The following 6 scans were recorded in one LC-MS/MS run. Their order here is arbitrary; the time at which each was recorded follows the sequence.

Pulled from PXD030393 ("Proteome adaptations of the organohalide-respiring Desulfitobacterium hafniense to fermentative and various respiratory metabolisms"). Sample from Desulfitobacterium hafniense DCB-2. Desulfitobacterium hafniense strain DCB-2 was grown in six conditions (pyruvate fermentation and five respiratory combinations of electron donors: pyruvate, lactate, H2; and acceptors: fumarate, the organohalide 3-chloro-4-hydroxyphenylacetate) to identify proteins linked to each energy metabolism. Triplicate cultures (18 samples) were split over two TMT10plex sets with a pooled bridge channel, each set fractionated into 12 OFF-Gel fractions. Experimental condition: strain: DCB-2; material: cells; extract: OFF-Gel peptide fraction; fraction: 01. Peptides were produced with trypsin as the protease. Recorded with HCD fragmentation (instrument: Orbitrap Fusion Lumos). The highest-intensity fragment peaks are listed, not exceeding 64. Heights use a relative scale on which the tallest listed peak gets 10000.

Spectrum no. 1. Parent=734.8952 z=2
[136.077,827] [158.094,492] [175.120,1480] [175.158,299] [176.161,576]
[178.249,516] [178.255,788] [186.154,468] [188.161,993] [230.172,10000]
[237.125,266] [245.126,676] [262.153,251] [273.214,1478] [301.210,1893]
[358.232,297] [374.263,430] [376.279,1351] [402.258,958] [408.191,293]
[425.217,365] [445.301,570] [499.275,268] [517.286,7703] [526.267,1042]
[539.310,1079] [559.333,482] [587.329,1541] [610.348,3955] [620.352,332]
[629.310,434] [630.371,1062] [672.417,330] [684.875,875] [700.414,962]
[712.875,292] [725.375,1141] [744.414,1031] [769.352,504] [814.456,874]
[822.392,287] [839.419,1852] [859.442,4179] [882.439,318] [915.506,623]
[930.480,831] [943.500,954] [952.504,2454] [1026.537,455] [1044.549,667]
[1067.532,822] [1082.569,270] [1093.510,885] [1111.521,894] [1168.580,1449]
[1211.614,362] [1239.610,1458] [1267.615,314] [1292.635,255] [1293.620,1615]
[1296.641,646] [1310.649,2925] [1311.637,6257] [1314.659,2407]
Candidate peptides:
  [TMT6plex]-ATDINDAM[Dioxidation]K[TMT6plex], probable, 90%
Marked peaks:
376.279: y1
539.310: y2
610.348: y3
725.375: y4
839.419: y5
952.504: y6
1067.532: y7
1168.580: y8
301.210: b1
402.258: b2
517.286: b3
630.371: b4
744.414: b5
859.442: b6
930.480: b7
1093.510: b8
822.392: y5-NH3
499.275: b3-H2O
273.214: a1
374.263: a2
230.172: tag ion
Eluted at 63.1 min

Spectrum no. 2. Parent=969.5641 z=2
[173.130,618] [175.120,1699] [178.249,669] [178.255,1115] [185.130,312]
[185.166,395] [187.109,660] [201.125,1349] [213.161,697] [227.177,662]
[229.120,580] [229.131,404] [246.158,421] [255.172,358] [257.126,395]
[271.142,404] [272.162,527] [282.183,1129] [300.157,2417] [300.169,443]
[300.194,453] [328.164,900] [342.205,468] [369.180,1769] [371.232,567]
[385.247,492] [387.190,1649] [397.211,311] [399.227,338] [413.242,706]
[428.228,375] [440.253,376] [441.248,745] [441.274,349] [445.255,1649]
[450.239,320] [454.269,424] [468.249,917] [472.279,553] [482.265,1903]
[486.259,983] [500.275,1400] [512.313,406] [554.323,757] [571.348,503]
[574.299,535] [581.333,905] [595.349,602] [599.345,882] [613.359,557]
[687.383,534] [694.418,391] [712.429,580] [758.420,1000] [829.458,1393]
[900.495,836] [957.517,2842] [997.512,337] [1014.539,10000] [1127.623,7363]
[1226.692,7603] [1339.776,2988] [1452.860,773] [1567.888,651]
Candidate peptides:
  VSLADLIVLGGAAAIEQAAR, confident, 99%
Marked peaks:
175.120: y1
246.158: y2
445.255: y4
574.299: y5
687.383: y6
758.420: y7
829.458: y8
900.495: y9
957.517: y10
1014.539: y11
1127.623: y12
1226.692: y13
1339.776: y14
1452.860: y15
1567.888: y16
187.109: b2
300.194: b3
371.232: b4
486.259: b5
599.345: b6
712.429: b7
229.131: y2-NH3
300.169: y3-NH3
428.228: y4-NH3
997.512: y11-NH3
282.183: b3-H2O
468.249: b5-H2O
581.333: b6-H2O
694.418: b7-H2O
571.348: a6
173.130: int(SL-CO)
185.130: int(LA)
185.166: int(IV-CO)
201.125: int(SL)
213.161: int(IV)
227.177: int(LI)
229.120: int(DL)
257.126: int(GGAA)
271.142: int(QAA)
272.162: int(SLA)
300.157: int(LAD)
342.205: int(DLI)
387.190: int(SLAD)
413.242: int(LADL)
441.274: int(DLIV)
Eluted at 129.9 min

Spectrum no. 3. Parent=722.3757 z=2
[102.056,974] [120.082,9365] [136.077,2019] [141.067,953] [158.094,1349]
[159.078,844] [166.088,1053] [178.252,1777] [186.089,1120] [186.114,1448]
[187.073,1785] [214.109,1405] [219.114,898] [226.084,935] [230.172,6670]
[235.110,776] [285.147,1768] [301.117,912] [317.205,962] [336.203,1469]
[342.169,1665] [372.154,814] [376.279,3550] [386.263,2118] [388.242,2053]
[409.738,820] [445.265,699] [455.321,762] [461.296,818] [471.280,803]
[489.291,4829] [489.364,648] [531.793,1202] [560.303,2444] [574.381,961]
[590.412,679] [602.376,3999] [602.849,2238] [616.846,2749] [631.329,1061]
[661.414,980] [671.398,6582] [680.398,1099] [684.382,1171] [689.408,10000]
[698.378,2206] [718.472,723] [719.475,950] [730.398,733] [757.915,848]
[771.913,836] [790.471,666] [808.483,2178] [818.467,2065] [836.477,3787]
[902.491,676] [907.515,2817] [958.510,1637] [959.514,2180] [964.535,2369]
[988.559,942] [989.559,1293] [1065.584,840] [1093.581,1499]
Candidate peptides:
  [TMT6plex]-SATLSFAGENAF, confident, 99%
Marked peaks:
166.088: y1
317.205: b1
388.242: b2
489.291: b3
602.376: b4
689.408: b5
836.477: b6
907.515: b7
964.535: b8
1093.581: b9
219.114: y2-H2O
471.280: b3-H2O
671.398: b5-H2O
818.467: b6-H2O
461.296: a3
574.381: a4
661.414: a5
808.483: a6
1065.584: a9
158.094: int(NA-CO)
159.078: int(GE-CO)
186.089: int(NA)
187.073: int(GE)
235.110: int(SF)
301.117: int(GEN)
372.154: int(AGEN)
102.056: E immonium
120.082: F immonium
230.172: tag ion
Eluted at 103.1 min

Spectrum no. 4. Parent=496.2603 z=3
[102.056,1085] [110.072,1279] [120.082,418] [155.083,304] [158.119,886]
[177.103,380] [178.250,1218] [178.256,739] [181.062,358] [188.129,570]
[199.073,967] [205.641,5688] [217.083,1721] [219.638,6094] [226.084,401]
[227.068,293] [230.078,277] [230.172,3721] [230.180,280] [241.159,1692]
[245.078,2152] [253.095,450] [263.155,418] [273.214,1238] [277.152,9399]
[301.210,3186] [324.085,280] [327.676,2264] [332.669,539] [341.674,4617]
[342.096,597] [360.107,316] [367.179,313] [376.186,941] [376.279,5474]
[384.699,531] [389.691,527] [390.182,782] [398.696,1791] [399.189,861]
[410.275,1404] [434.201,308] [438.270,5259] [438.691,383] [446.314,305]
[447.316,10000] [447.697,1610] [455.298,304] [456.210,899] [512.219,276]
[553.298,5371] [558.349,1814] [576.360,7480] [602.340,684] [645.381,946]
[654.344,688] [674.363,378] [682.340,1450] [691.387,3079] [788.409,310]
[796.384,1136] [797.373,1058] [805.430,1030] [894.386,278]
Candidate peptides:
  [TMT6plex]-AHDENN[Deamidated]EAK[TMT6plex], confident, 99%
Marked peaks:
376.279: y1
447.316: y2
576.360: y3
691.387: y4
805.430: y5
301.210: b1
438.270: b2
219.638: b2++
553.298: b3
277.152: b3++
682.340: b4
341.674: b4++
796.384: b5
398.696: b5++
456.210: b6++
558.349: y3-H2O
674.363: y4-NH3
788.409: y5-NH3
332.669: b4-H2O++
389.691: b5-H2O++
390.182: b5-NH3++
894.386: b6-NH3
447.697: b6-NH3++
512.219: b7-NH3++
273.214: a1
410.275: a2
654.344: a4
217.083: int(DE-CO)
227.068: int(DE-H2O)
230.078: int(NN[Deamidated])
245.078: int(DE)
253.095: int(HD)
102.056: E immonium
110.072: H immonium
230.172: tag ion
Eluted at 40.0 min

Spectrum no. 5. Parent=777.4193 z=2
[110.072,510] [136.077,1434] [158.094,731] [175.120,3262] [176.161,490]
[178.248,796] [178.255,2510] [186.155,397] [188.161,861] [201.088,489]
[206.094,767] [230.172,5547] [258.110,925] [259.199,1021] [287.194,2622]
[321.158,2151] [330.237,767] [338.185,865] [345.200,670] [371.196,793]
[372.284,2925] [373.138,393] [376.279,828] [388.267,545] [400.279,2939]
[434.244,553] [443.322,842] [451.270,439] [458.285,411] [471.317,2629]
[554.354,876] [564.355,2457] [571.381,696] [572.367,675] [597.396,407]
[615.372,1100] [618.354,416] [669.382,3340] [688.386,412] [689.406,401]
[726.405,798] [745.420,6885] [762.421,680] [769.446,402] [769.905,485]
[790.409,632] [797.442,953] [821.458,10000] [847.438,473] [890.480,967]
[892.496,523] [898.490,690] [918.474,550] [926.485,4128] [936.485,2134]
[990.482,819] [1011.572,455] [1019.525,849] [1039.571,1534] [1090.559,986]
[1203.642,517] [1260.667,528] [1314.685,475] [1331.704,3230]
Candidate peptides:
  [TMT6plex]-GLAM[Oxidation]N[Deamidated]GAEIIYR, confident, 99%
Marked peaks:
175.120: y1
338.185: y2
451.270: y3
564.355: y4
821.458: y7
936.485: y8
287.194: b1
400.279: b2
471.317: b3
618.354: b4
790.409: b6
990.482: b8
158.094: y1-NH3
321.158: y2-NH3
434.244: y3-NH3
918.474: y8-H2O
1019.525: y9-CH4SO
1090.559: y10-CH4SO
1203.642: y11-CH4SO
554.354: b4-CH4SO
669.382: b5-CH4SO
726.405: b6-CH4SO
797.442: b7-CH4SO
926.485: b8-CH4SO
1039.571: b9-CH4SO
259.199: a1
372.284: a2
443.322: a3
745.420: parent-CH4SO++
201.088: int(AE)
258.110: int(GAE)
371.196: int(GAEI)
373.138: int(N[Deamidated]GAE)
136.077: Y immonium
230.172: tag ion
Eluted at 82.4 min

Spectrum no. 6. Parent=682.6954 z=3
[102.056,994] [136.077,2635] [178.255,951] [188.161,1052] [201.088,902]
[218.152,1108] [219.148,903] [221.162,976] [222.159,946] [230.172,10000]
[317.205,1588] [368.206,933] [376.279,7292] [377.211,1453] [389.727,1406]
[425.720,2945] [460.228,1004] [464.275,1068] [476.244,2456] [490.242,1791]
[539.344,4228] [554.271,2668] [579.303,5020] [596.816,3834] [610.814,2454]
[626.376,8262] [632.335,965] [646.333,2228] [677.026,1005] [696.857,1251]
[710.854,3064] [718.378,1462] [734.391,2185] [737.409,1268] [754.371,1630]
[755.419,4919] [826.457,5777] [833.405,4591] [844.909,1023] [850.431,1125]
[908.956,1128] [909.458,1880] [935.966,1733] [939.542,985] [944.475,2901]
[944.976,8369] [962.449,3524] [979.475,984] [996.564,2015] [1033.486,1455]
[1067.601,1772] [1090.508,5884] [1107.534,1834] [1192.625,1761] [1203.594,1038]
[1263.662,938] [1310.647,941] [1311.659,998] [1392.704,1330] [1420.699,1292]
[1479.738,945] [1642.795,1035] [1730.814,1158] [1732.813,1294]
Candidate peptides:
  [TMT6plex]-SFDRDEAGLAESYK[TMT6plex], confident, 99%
Marked peaks:
376.279: y1
539.344: y2
626.376: y3
755.419: y4
826.457: y5
939.542: y6
996.564: y7
1067.601: y8
734.391: y11++
317.205: b1
464.275: b2
579.303: b3
368.206: b4++
850.431: b5
425.720: b5++
979.475: b6
490.242: b6++
1107.534: b8
554.271: b8++
610.814: b9++
646.333: b10++
1420.699: b11
710.854: b11++
754.371: b12++
737.409: y4-H2O
718.378: b4-NH3
833.405: b5-NH3
962.449: b6-NH3
1033.486: b7-NH3
1090.508: b8-NH3
1203.594: b9-NH3
1392.704: a11
677.026: parent-NH3+++
201.088: int(EA)
102.056: E immonium
136.077: Y immonium
230.172: tag ion
Eluted at 75.2 min